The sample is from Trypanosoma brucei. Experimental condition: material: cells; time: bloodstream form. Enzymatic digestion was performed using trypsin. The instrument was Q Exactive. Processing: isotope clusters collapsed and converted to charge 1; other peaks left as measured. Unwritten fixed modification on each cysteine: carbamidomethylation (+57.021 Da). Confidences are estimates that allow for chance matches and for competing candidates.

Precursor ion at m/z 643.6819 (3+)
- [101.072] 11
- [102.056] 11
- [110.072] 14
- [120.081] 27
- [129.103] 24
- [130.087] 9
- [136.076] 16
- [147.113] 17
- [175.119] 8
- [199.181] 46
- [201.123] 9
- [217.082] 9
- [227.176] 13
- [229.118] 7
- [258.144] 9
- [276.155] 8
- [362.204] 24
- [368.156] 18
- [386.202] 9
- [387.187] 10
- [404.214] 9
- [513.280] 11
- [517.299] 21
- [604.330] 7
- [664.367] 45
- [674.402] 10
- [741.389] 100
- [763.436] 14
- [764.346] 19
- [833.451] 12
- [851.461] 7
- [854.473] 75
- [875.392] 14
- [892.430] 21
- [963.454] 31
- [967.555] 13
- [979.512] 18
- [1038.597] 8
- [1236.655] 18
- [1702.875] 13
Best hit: LITEHVGTVSEVFLQEK - very strong, 99%
Mods: none; Molecular formula: C87H141N21O28; Calculated mass: 1928.0255 Da; Backbone bonds with an ion: 10 of 16; Protein: Coatomer subunit delta (Tb08.5H5.420, Q57UJ7); Protein's organism: Trypanosoma brucei
Fragment annotation: 147.113 (y1 +K) | 276.155 (y2 +E) | 404.214 (y3 +Q) | 517.299 (y4 +L) | 664.367 (y5 +F) | 763.436 (y6 +V) | 979.512 (y8 +SE) | 1236.655 (y11 +GTV) | 1702.875 (y15) | 227.176 (b2 +LI) | 851.461 (b8) | 129.103 (y1-18) | 130.087 (y1-17) | 258.144 (y2-18) | 386.202 (y3-18) | 387.187 (y3-17) | 833.451 (b8-18) | 199.181 (a2) | 201.123 (internal TV) | 217.082 (internal SE) | 229.118 (internal EV) | 368.156 (internal TEH) | 101.072 (immonium Q) | 102.056 (immonium E) | 110.072 (immonium H) | 120.081 (immonium F)